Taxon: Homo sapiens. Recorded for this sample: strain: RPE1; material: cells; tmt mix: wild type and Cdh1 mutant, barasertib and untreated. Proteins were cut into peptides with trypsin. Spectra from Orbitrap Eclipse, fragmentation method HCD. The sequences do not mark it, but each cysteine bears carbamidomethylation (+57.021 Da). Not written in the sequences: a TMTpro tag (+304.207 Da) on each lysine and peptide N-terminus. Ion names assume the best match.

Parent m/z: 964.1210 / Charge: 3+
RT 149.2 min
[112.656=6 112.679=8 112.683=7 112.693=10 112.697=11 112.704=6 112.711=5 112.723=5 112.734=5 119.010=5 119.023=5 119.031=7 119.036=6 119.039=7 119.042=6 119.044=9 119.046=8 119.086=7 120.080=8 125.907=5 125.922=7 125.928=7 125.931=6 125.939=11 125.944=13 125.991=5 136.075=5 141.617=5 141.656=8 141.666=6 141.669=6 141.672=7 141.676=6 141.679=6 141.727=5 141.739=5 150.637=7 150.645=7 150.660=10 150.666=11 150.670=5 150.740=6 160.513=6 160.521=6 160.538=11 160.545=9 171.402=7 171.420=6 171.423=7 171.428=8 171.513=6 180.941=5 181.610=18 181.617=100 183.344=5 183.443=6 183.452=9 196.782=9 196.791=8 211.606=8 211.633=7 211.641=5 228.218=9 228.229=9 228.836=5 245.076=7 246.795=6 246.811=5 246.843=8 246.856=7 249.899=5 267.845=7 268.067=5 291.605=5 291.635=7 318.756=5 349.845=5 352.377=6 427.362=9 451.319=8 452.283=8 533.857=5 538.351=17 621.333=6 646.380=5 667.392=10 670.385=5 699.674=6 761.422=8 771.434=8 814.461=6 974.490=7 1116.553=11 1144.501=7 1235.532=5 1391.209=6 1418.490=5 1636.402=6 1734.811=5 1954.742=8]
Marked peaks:
451.32 → y1 +K
538.35 → y2 +S
667.39 → y3 +E
814.46 → y4 +F
974.49 → y5 +C
452.28 → b1 +F
670.39 → b3 +AF
771.43 → b4 +T
1116.55 → b7 +TED
120.08 → imm(F)
136.08 → imm(Y)
Peptide candidates:
1) FAFTTEDYDM(ox)FEVCFESK - good, 90%
Monoisotopic mass: 2889.3374 Da
Precursor error: +1.3 ppm
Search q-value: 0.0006
Protein: Transmembrane emp24 domain-containing protein 10 (TMED10, P49755)
Taxon: Homo sapiens
Neutral mass: 2889.341 Da